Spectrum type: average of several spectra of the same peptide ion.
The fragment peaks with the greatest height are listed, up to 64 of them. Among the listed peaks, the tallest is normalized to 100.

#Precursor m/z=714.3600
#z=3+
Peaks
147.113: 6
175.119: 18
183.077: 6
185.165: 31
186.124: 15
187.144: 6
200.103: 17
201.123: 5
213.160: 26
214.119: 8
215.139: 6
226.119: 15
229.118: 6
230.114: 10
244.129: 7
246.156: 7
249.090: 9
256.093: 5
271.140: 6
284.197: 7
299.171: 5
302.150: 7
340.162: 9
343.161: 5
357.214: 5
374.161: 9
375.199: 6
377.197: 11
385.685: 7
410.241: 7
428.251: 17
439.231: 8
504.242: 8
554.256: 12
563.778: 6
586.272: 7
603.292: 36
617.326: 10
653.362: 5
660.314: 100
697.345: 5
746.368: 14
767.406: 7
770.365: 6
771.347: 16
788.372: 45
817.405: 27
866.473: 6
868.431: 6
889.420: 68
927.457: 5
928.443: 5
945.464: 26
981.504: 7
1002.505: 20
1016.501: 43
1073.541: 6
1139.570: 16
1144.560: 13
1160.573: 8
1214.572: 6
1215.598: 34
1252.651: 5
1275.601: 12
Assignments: 175.119 (y1 +R), 246.156 (y2 +A), 377.197 (y3 +M), 603.292 (y5 +PE), 302.150 (y5^2), 660.314 (y6 +G), 788.372 (y7 +Q), 889.420 (y8 +T), 1002.505 (y9 +L), 1073.541 (y10 +A), 1160.573 (y11 +S), 1275.601 (y12 +D), 229.118 (b2 +ID), 357.214 (b3 +K), 428.251 (b4 +A), 653.362 (b6 +PQ), 767.406 (b7 +N), 866.473 (b8 +V), 981.504 (b9 +D), 1139.570 (b11 +SA), 1252.651 (b12 +L), 770.365 (y7-18), 771.347 (y7-17), 385.685 (y7-18^2), 410.241 (b4-18), 375.199 (b7-18^2), 201.123 (a2), 186.124 (int. NV-28), 187.144 (int. LT-28), 214.119 (int. NV), 215.139 (int. LT), 226.119 (int. PQ), 230.114 (int. TQ), 244.129 (int. DK), 340.162 (int. PQN), 439.231 (int. PQNV), 554.256 (int. PQNVD)
Top candidate: IDKAPQNVDSALTQGPEMAR
Estimated probability: 0.99
Could also be: none
Modifications: none; Calculated monoisotopic mass: 2140.0583 Da; Bonds covered: 16 of 19; Species: Escherichia coli; Order not shown by the fragments: I1-D2, P5-Q6, P16-E17

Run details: Source species: Escherichia coli. Ions fragmented via HCD.